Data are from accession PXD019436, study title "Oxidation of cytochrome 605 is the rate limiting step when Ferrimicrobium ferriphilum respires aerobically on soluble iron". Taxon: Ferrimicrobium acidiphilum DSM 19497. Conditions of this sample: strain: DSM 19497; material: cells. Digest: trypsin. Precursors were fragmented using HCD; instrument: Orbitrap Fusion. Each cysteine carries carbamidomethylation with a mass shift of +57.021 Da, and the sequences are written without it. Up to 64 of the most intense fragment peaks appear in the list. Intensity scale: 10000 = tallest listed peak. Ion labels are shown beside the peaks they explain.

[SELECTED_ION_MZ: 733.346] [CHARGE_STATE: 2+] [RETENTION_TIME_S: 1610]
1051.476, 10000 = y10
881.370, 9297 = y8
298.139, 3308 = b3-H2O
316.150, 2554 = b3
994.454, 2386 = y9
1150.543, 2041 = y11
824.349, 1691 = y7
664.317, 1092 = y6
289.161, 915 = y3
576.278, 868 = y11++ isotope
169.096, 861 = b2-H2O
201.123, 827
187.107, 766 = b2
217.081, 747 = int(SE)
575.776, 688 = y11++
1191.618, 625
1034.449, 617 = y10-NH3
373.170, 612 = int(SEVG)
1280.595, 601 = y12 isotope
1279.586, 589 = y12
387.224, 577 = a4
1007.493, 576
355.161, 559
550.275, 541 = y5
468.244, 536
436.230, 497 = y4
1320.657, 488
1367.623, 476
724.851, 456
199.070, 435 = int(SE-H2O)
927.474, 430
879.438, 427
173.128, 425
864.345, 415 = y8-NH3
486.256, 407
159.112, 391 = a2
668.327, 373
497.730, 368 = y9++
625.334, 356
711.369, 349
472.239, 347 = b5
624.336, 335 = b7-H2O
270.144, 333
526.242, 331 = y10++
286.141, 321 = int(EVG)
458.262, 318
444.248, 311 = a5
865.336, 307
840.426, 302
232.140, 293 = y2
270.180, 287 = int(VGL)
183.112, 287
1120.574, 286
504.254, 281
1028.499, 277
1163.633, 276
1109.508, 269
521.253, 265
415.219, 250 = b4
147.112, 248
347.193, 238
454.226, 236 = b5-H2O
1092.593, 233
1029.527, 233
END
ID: VSEVGLGCNNFGGR
ID confidence: near certain, 99%
Also possible: none close
Formula: C60H96N20O21S | Theoretical neutral mass: 1464.6780 Da | Share of listed intensity explained: 80% | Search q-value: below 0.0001 | Protein's organism: Ferrimicrobium acidiphilum
Likely interfering peptide: YRGYPIEQLAEK [z=2] - 147.112 = y1; 347.193 = y3; 879.438 = b7; 1007.493 = b8; 1120.574 = b9; 1191.618 = b10; 1320.657 = b11